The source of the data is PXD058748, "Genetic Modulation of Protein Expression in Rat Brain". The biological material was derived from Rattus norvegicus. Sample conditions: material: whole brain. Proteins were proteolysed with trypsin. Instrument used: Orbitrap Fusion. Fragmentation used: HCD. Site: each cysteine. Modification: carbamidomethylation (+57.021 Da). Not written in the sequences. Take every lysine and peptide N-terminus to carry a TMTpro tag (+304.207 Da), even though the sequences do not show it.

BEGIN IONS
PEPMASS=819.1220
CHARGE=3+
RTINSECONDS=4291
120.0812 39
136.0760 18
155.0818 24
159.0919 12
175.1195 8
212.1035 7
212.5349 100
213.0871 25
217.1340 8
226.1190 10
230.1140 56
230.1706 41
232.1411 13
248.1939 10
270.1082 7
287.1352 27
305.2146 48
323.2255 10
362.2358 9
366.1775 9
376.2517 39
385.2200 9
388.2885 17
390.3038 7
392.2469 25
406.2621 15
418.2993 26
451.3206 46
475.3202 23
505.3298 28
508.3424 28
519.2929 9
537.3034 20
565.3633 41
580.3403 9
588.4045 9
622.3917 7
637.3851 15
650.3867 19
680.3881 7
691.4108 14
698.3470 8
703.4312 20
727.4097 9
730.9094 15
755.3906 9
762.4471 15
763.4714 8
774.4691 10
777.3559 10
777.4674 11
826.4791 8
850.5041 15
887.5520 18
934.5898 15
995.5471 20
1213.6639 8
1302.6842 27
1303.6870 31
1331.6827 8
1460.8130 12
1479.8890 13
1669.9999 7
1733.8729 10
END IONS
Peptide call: TMIISPERLDPFADGGK (prob. 0.99)
PTMs: only the fixed ones
Calculated monoisotopic mass: 2454.3438 Da
Mass error: +0.2 ppm
Explained intensity: 30%
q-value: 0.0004
Measured neutral mass: 2454.344 Da
Peak annotations: imm. F at 120.0812, intact tag at 305.2146, RLD internal at 385.2200, b1 at 406.2621, y1 at 451.3206, y2 at 508.3424, b2-H2O at 519.2929, b2 at 537.3034, y3 at 565.3633, a3 at 622.3917, b3 at 650.3867, y4 at 680.3881, b10²⁺ at 730.9094, b4 at 763.4714, b5 at 850.5041, y7 at 995.5471, b10 at 1460.8130